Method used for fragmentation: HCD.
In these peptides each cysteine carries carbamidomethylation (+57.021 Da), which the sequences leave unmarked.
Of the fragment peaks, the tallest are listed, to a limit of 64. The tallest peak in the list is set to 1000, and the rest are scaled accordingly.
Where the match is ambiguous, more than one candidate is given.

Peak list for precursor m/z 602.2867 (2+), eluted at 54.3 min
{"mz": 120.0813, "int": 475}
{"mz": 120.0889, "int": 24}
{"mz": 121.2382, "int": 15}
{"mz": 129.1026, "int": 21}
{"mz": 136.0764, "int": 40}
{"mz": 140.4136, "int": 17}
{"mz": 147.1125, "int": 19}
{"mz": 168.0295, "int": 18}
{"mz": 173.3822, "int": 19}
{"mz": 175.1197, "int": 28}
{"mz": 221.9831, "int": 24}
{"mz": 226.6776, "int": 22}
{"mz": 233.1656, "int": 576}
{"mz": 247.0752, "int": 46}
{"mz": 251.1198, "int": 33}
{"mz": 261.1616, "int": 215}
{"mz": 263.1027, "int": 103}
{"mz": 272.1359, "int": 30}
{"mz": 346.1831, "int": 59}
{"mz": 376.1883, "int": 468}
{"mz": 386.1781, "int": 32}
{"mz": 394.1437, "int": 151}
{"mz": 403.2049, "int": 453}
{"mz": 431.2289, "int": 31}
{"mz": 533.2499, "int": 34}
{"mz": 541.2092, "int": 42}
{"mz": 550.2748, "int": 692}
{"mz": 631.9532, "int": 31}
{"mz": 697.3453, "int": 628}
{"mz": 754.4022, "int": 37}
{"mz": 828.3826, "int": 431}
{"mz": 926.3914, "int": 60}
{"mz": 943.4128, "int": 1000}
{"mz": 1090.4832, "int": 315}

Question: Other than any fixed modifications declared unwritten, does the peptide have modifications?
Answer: No modifications to list.

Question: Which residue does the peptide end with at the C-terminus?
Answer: Arginine [R].

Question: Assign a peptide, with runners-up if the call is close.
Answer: IFDMFFGGGGR
Certainty: firm, 99%

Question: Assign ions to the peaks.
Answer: 175.1197 (y1), 346.1831 (y4), 403.2049 (y5), 550.2748 (y6), 697.3453 (y7), 828.3826 (y8), 943.4128 (y9), 1090.4832 (y10), 261.1616 (b2), 376.1883 (b3), 272.1359 (y3-NH3), 386.1781 (y5-NH3), 533.2499 (y6-NH3), 926.3914 (y9-NH3), 233.1656 (a2), 247.0752 (internal-DM), 263.1027 (internal-FD), 394.1437 (internal-FDM), 120.0813 (immonium F)

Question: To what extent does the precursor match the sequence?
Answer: Expected m/z 602.2844; deviation +3.8 ppm.